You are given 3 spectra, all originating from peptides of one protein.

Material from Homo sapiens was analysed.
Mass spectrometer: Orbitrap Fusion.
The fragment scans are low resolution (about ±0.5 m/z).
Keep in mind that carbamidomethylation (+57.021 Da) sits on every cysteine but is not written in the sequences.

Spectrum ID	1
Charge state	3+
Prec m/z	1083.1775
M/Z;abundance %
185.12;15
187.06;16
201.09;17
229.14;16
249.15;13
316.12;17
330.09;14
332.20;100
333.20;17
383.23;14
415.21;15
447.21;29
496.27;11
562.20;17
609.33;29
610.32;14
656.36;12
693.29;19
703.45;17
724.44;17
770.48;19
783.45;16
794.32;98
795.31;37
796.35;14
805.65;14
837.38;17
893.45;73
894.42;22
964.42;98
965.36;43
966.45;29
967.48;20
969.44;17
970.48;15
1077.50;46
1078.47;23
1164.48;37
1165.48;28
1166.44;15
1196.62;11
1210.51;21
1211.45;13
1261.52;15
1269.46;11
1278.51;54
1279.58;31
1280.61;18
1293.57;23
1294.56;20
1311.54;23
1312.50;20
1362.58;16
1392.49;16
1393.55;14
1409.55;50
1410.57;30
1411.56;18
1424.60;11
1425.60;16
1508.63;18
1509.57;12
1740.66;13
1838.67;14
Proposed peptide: K[Label:13C(6)15N(2)]MDLIDLEDETIDAEVMNSLAVTMDDFR[Label:13C(6)15N(4)]
Match probability: 99%
Close rivals: none close
Fragment assignments: 185.12 (y1), 332.20 (y2), 383.23 (b3), 447.21 (y3), 496.27 (b4), 562.20 (y4), 609.33 (b5), 610.32 (b5 13C), 656.36 (b11^2), 693.29 (y5), 724.44 (b6), 770.48 (b13^2), 794.32 (y6), 795.31 (y6 13C), 837.38 (b7), 893.45 (y7), 894.42 (y7 13C), 964.42 (y8), 965.36 (y8 13C), 969.44 (y17^2), 1077.50 (y9), 1078.47 (y9 13C), 1164.48 (y10), 1165.48 (y10 13C), 1210.51 (b10), 1211.45 (b10 13C), 1261.52 (y11-NH3), 1278.51 (y11), 1279.58 (y11 13C), 1293.57 (b11-H2O), 1409.55 (y12), 1410.57 (y12 13C), 1508.63 (y13), 1509.57 (y13 13C)

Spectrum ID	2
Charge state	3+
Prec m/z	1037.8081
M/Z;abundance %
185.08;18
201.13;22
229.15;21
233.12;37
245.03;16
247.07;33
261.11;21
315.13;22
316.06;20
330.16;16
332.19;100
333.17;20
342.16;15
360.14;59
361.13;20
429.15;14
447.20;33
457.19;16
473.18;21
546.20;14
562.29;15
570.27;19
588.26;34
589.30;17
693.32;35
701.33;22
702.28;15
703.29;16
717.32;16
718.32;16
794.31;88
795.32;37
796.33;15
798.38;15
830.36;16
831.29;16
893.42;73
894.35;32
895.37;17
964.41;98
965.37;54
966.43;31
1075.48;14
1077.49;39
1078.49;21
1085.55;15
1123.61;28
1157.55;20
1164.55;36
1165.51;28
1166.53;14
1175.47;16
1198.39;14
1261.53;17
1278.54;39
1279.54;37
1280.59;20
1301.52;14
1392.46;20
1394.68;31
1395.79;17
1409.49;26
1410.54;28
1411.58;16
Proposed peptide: MDLIDLEDETIDAEVMNSLAVTMDDFR[Label:13C(6)15N(4)]
Match probability: 99%
Close rivals: none close
Fragment assignments: 185.08 (y1), 247.07 (b2), 315.13 (y2-NH3), 332.19 (y2), 342.16 (b3-H2O), 360.14 (b3), 361.13 (b3 13C), 429.15 (y3-H2O), 447.20 (y3), 473.18 (b4), 562.29 (y4), 570.27 (b5-H2O), 588.26 (b5), 589.30 (b5 13C), 693.32 (y5), 701.33 (b6), 794.31 (y6), 795.32 (y6 13C), 830.36 (b7), 893.42 (y7), 894.35 (y7 13C), 964.41 (y8), 965.37 (y8 13C), 1077.49 (y9), 1078.49 (y9 13C), 1157.55 (b10-H2O), 1164.55 (y10), 1165.51 (y10 13C), 1175.47 (b10), 1261.53 (y11-NH3), 1278.54 (y11), 1279.54 (y11 13C), 1409.49 (y12), 1410.54 (y12 13C)

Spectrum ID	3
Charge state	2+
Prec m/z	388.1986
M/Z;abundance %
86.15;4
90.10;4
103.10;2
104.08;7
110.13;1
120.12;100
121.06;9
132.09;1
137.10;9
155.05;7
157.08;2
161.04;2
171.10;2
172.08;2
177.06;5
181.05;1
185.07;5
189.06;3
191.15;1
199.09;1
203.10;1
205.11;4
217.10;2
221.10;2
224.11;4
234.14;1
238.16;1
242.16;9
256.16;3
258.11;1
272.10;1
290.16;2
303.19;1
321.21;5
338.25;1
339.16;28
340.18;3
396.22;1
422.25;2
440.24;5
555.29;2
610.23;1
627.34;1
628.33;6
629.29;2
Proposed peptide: FGMTPSK[Label:13C(6)15N(2)]
Match probability: 99%
Close rivals: none close
Fragment assignments: 104.08 (M immonium), 137.10 (y1-H2O), 155.05 (y1), 177.06 (a2), 205.11 (b2), 224.11 (y2-H2O), 242.16 (y2), 321.21 (y3-H2O), 339.16 (y3), 422.25 (y4-H2O), 440.24 (y4), 628.33 (y6), 629.29 (y6 13C)

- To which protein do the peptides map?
  Transitional endoplasmic reticulum ATPase (VCP, P55072).

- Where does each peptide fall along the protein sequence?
  KMDLIDLEDETIDAEVMNSLAVTMDDFR (426-453), MDLIDLEDETIDAEVMNSLAVTMDDFR (427-453), FGMTPSK (506-512).

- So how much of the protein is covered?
  Of 806 residues, they cover 35 (4%).